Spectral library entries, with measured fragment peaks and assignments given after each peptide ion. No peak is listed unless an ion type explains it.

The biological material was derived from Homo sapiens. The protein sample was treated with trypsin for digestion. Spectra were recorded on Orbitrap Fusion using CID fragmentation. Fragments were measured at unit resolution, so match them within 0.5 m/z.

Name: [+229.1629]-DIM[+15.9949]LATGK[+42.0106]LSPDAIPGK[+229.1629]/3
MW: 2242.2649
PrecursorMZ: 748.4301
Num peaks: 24
376.3 8 y1
464.0 12 y7^2
507.2 6 y8^2
530.3 90 y3
531.3 10 y3 iso1
559.3 16 b8^2
605.3 9 b3
615.9 10 b9^2
659.5 31 b10^2
707.8 4 b11^2
714.4 4 y5
789.4 5 b5
801.1 31 b13^2
848.6 12 b14-H2O^2
857.7 100 b14^2
890.5 10 b6
891.4 5 b6 iso1
926.5 18 y7
927.5 4 y7 iso1
1013.7 7 y8
1117.6 6 b8
1230.8 15 b9
1317.8 15 b10
1318.7 4 b10 iso1
Certainty: near certain

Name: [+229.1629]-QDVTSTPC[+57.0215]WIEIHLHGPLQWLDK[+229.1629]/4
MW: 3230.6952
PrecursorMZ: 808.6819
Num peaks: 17
376.4 21 y1
491.4 25 y2
593.5 9 y8^2
604.4 23 y3
673.4 8 b4
705.5 7 y15^3
791.2 100 y17^3
834.4 8 y12-H2O^2
843.6 18 y12^2 or b6-H2O
861.4 23 b6
877.2 44 b20^3
908.0 13 y13^2
914.9 40 b21^3 or y21-H2O^3
964.8 22 y14^2
1024.2 14 b15^2
1052.8 7 b16^2
1057.9 16 y15^2
Certainty: near certain